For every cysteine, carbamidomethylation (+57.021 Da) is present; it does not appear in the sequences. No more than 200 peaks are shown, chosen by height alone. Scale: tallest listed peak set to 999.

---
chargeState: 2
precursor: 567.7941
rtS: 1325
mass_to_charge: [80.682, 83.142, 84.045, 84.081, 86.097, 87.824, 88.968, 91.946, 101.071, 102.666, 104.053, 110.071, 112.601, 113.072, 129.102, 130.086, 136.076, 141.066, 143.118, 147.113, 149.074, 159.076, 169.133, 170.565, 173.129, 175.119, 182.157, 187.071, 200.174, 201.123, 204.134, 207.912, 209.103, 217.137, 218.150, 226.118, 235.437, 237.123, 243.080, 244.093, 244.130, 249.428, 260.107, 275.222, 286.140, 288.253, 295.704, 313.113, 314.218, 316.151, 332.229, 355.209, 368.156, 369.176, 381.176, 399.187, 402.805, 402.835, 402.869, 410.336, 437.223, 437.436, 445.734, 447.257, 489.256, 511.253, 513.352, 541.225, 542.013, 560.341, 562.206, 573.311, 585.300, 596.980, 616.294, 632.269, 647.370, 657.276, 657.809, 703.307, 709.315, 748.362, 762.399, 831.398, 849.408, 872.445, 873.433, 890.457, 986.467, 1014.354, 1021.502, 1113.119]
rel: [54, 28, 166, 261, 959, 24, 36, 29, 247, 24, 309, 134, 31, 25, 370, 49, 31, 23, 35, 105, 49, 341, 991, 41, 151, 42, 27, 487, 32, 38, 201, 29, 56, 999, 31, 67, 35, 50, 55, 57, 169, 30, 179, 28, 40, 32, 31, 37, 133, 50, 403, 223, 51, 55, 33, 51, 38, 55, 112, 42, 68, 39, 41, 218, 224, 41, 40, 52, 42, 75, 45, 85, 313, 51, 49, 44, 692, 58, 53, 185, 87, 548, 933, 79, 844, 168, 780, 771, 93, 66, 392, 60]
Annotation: y1 +K at 147.11 | y2 +G at 204.13 | y3 +K at 332.23 | y4 +D at 447.26 | y5 +I at 560.34 | y6 +S at 647.37 | y7 +D at 762.40 | y8 +Q at 890.46 | y8^2+ at 445.73 | y9 +M at 1021.50 | y9^2+ at 511.25 | y1-H2O at 129.10 | y1-NH3 at 130.09 | y3-H2O at 314.22 | y8-H2O at 872.45 | y8-NH3 at 873.43 | y8-NH3^2+ at 437.22 | a2 at 217.14 | SI-CO internal at 173.13 | SI internal at 201.12 | QD internal at 244.09 | DK internal at 244.13 | MQ internal at 260.11 | DSI internal at 316.15 | imm Q-NH3 at 84.05 | imm K-NH3 at 84.08 | imm L/I at 86.10 | imm Q at 101.07 | imm M at 104.05
Best hit: IMQDSIDKGK (prob. 0.99)
Mods: none
Chemical formula: C47H83N13O17S
Theoretical neutral mass: 1133.5751 Da
Precursor mass error: -1.2 ppm
Matched intensity: 57%
Protein's organism: Schistosoma mansoni
Measured neutral mass: 1133.574 Da

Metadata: The sample was prepared from Schistosoma mansoni. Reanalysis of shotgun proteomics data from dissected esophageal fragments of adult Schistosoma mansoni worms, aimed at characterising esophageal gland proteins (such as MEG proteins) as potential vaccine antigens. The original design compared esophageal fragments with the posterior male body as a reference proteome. The peptides result from digestion with trypsin. The peptides were measured on Q Exactive HF.